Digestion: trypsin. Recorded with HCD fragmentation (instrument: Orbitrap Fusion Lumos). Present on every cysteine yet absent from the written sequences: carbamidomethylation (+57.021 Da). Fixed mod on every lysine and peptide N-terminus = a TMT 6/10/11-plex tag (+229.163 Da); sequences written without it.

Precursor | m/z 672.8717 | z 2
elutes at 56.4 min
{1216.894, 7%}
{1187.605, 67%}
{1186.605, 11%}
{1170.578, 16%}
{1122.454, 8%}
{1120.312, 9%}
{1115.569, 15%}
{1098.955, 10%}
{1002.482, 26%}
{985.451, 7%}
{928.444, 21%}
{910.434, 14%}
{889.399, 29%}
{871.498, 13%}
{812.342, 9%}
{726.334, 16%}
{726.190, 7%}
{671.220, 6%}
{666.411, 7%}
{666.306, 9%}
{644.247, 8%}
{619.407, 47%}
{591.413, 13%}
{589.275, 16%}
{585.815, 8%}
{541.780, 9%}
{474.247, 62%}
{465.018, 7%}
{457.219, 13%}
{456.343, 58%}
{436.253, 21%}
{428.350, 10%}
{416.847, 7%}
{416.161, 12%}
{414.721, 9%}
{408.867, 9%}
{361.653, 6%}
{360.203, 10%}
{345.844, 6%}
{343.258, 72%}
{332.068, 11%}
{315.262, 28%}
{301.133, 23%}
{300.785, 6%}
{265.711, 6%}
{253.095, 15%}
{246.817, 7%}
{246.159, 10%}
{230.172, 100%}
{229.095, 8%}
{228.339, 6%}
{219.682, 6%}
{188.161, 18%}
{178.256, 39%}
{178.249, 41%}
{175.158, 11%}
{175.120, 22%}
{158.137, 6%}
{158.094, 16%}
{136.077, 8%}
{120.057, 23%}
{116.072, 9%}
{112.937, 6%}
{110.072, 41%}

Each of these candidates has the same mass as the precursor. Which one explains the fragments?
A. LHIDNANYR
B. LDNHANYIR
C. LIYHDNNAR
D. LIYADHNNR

Choose C, LIYHDNNAR. b and y ion matches: 4 for A, 4 for B, 14 for C and 8 for D.

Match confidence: 99%
Peak assignments: imm. H = 110.07, imm. Y = 136.08, y1-NH3 = 158.09, y1 = 175.12, NN internal = 229.10, whole tag = 230.17, y2 = 246.16, HD internal = 253.10, YH internal = 301.13, a1 = 315.26, b1 = 343.26, y3 = 360.20, YHD internal = 416.16, a2 = 428.35, b5^2+ = 436.25, b2 = 456.34, y4-NH3 = 457.22, y4 = 474.25, b7-NH3^2+ = 541.78, b8^2+ = 585.82, y5 = 589.28, a3 = 591.41, b3 = 619.41, y6 = 726.33, b5 = 871.50, y7 = 889.40, y8-NH3 = 985.45, y8 = 1002.48